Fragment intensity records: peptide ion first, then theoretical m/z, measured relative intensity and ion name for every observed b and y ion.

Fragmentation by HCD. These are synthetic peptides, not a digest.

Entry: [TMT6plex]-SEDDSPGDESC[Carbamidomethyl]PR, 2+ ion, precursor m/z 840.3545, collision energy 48
175.119  29 y1;
272.172  45 y2;
317.202  25 b1;
432.202  12 y3;
446.245  23 b2;
519.234  43 y4;
561.272  45 b3;
648.277  66 y5;
676.299  100 b4;
763.331  41 b5;
820.325  4 y7;
917.378  16 y8;
1004.410  23 y9;
1032.432  11 b8;
1119.437  4 y10

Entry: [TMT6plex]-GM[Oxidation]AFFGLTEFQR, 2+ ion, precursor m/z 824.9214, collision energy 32
175.119  5 y1;
287.192  2 b1;
434.227  1 b2;
450.246  4 y3;
793.420  100 y6;
799.401  1 b5;
850.442  2 y7;
856.422  1 b6;
969.507  1 b7;
997.510  3 y8;
1070.554  1 b8;
1144.579  2 y9;
1199.597  1 b9;
1215.616  3 y10

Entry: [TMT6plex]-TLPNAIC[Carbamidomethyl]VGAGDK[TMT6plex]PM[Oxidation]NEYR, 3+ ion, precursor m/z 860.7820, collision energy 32
175.119  17 y1;
331.218  43 b1;
338.182  51 y2;
444.302  70 b2;
467.225  3 y3;
581.268  3 y4;
591.811  100 y7^2+;
649.324  2 y8^2+;
655.398  11 b4;
677.835  3 y9^2+;
713.353  5 y10^2+;
726.435  31 b5;
741.864  8 y11^2+;
791.398  5 y12^2+;
825.356  8 y6;
871.414  7 y13^2+;
878.495  28 b13^2+;
963.474  5 y15^2+;
999.549  9 b7;
1000.539  6 b15^2+;
1069.022  24 y17^2+;
1098.618  5 b8;
1122.082  9 b17^2+;
1125.564  3 y18^2+;
1155.639  3 b9;
1182.614  8 y7;
1203.614  5 b18^2+;
1398.725  24 b12;
1482.721  3 y11